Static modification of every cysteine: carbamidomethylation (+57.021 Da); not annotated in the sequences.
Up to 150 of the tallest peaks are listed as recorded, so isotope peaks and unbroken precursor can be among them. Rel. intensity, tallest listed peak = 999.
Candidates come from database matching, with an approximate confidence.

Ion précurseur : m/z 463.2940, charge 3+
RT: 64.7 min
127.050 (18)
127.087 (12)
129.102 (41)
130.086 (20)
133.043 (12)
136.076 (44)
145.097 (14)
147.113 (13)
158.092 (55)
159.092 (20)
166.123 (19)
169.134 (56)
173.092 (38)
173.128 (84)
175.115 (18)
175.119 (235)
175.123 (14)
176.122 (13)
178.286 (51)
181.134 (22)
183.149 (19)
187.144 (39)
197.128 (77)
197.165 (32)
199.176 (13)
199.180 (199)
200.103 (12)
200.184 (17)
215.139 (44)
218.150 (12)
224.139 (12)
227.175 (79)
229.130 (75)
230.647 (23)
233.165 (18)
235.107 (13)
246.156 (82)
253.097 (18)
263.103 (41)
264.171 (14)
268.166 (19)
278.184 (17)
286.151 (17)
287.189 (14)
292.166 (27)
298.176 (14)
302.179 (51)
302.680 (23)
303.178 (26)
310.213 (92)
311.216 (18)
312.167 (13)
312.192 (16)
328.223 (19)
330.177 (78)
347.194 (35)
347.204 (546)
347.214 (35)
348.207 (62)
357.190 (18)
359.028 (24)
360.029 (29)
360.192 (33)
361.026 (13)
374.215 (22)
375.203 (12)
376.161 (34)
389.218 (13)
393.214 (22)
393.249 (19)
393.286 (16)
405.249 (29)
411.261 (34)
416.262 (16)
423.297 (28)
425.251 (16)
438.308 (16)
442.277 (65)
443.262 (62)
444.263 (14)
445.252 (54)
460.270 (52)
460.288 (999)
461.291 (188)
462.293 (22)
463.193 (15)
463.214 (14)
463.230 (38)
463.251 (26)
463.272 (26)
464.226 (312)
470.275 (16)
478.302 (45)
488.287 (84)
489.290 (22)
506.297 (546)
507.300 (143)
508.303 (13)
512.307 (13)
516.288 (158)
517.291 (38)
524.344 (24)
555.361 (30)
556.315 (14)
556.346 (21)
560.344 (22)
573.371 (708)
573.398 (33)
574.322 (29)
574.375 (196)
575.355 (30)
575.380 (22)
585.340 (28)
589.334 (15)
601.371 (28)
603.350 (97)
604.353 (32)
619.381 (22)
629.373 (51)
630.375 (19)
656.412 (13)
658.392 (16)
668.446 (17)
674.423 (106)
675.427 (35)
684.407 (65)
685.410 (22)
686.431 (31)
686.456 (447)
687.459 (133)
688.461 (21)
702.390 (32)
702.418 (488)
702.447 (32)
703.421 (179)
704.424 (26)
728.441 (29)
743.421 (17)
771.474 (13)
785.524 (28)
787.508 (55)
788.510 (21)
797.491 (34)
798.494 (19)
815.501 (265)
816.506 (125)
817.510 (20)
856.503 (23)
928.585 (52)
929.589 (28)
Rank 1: KYTLPVLILTAR, 99%
Calculated monoisotopic mass: 1386.8599 Da; Precursor error: +0.2 ppm; Order not shown by the fragments: K1-Y2
Fragment assignments: imm. Y at 136.076 | int TA-CO at 145.097 | y1-NH3+ at 158.092 | int PV-CO at 169.134 | int TA at 173.092 | y1+ at 175.119 | y1+ isotope at 176.122 | int TL-CO at 187.144 | int PV at 197.128 | int LI-CO at 199.180 | int LI-CO isotope at 200.184 | int TL at 215.139 | int LI at 227.175 | y2-NH3+ at 229.130 | y4++ at 230.647 | y2+ at 246.156 | a2+ at 264.171 | y5-H2O++ at 278.184 | y5++ at 287.189 | b2+ at 292.166 | b5++ at 302.179 | b5++ isotope at 302.680 | int LPV at 310.213 | int LPV isotope at 311.216 | int TLP at 312.192 | int ILT at 328.223 | y3-NH3+ at 330.177 | y3+ at 347.204 | y3+ isotope at 348.207 | b3-H2O+ at 375.203 | b3+ at 393.214 | int TLPV at 411.261 | int LPVL at 423.297 | y4-H2O+ at 442.277 | y4-NH3+ at 443.262 | y4-NH3+ isotope at 444.263 | y4+ at 460.288 | y4+ isotope at 461.291 | y4+ 2nd isotope at 462.293 | a4+ at 478.302 | b4-H2O+ at 488.287 | b4-H2O+ isotope at 489.290 | b4+ at 506.297 | b4+ isotope at 507.300 | b4+ 2nd isotope at 508.303 | y5-H2O+ at 555.361 | y5-NH3+ at 556.346 | y5+ at 573.371 | y5+ isotope at 574.375 | a5+ at 575.355 | y5+ 2nd isotope at 575.380 | b5-H2O+ at 585.340 | b5+ at 603.350 | b5+ isotope at 604.353 | y6-H2O+ at 668.446 | a6+ at 674.423 | a6+ isotope at 675.427 | b6-H2O+ at 684.407 | b6-H2O+ isotope at 685.410 | y6+ at 686.456 | y6+ isotope at 687.459 | y6+ 2nd isotope at 688.461 | b6+ at 702.418 | b6+ isotope at 703.421 | b6+ 2nd isotope at 704.424 | y7+ at 785.524 | a7+ at 787.508 | a7+ isotope at 788.510 | b7-H2O+ at 797.491 | b7-H2O+ isotope at 798.494 | b7+ at 815.501 | b7+ isotope at 816.506 | b7+ 2nd isotope at 817.510 | b8+ at 928.585 | b8+ isotope at 929.589

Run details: Organism: Escherichia coli. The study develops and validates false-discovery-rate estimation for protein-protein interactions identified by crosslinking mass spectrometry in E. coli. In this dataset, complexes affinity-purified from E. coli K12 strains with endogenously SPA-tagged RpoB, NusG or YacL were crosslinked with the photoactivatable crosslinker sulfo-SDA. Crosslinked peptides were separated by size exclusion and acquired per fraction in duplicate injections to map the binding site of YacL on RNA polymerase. Conditions of this sample: run type: fraction series; strain: K12; material: affinity pull-down eluate from cell lysate; genotype: SPA-tagged nusG; treatment: anti-FLAG pull-down, bait NusG; extract: sulfo-SDA crosslinked tryptic peptides, peptide size exclusion fraction; fraction: SEC fraction 10. The digesting enzyme was trypsin. Run on Orbitrap Fusion Lumos.